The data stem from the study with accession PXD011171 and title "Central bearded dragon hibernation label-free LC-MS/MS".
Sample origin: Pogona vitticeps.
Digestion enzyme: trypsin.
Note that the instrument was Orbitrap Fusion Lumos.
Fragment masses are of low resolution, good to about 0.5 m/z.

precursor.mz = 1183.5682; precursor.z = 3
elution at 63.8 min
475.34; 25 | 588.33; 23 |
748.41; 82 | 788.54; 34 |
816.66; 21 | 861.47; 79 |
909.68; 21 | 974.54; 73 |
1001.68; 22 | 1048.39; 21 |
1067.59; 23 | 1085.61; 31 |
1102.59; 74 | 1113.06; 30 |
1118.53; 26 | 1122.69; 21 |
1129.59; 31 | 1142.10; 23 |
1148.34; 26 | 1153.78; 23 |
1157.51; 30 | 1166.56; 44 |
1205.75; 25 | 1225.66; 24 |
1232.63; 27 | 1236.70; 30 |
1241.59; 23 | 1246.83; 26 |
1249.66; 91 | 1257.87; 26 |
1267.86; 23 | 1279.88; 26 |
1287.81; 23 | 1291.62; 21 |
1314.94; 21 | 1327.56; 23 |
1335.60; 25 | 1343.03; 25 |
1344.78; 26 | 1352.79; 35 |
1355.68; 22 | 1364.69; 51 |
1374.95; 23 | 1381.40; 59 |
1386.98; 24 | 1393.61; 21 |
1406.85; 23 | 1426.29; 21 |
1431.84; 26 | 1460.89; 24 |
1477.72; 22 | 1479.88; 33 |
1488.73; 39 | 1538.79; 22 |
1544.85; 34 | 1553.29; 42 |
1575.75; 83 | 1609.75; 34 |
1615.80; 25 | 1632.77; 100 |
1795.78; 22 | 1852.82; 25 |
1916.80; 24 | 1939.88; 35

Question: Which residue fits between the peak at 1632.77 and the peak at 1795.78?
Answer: Gap of 163.01 observed, consistent with residue mass 163.06 for tyrosine (Y).

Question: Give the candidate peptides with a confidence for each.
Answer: GTTAIENTGPNKPAWASGYGPNDFQLLC[Carbamidomethyl]LNGER (99%)

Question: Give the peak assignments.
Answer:
ion	m/z
y_14	1632.77
y_10	1249.66
y_13	1575.75
y_6	748.41
y_7	861.47
y_9	1102.59
y_8	974.54
y_25++	1381.40
y_11	1364.69
b_12-H2O	1166.56
y_28++	1553.29
y_27++	1488.73
y_24++ or b_14	1352.79
y_17	1939.88
y_29++ or b_16	1609.75
b_8 or y_13++	788.54
y_27-H2O++	1479.88
y_10-NH3	1232.63
y_26++	1431.84
b_26++	1344.78
y_4	475.34
y_14-NH3	1615.80
y_16	1852.82
b_14-NH3 or b_26-H2O++	1335.60
b_19	1916.80
y_5	588.33
y_15	1795.78
b_15	1538.79

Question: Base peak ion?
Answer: m/z 1632.77 is due to y_14, that is, the last 14 residues (GPNDFQLLCLNGER), charge 1+.

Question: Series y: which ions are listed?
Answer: y4, y5, y6, y7, y8, y9, y10, y11, y13, y14, y15, y16, y17, y25, y26, y27 and y28.